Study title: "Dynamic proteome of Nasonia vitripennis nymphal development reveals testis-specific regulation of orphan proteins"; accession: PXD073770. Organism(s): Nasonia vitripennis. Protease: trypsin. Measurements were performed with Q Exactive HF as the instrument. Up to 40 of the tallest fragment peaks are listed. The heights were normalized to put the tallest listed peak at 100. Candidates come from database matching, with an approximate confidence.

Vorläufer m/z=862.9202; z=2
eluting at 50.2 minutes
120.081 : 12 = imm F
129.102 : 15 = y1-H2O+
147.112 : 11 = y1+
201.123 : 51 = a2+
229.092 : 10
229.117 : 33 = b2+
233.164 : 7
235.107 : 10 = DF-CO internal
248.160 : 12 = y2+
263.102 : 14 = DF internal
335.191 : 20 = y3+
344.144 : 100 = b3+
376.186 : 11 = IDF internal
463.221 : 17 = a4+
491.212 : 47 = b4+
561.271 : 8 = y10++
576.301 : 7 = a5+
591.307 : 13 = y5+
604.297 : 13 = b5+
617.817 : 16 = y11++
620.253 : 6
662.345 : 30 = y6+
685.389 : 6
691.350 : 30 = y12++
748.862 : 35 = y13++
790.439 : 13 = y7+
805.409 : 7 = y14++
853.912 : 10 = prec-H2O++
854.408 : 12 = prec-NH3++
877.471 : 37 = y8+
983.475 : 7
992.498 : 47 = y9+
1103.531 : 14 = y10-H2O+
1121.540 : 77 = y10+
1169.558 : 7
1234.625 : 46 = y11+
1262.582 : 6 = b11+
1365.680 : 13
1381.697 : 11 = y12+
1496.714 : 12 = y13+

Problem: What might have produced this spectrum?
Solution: DIDFLEDSKAQQSTK (0.99)

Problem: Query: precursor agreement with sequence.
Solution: Error -0.4 ppm vs. calculated m/z 862.9205.

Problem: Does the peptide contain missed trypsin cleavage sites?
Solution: Yes, 1: after K9.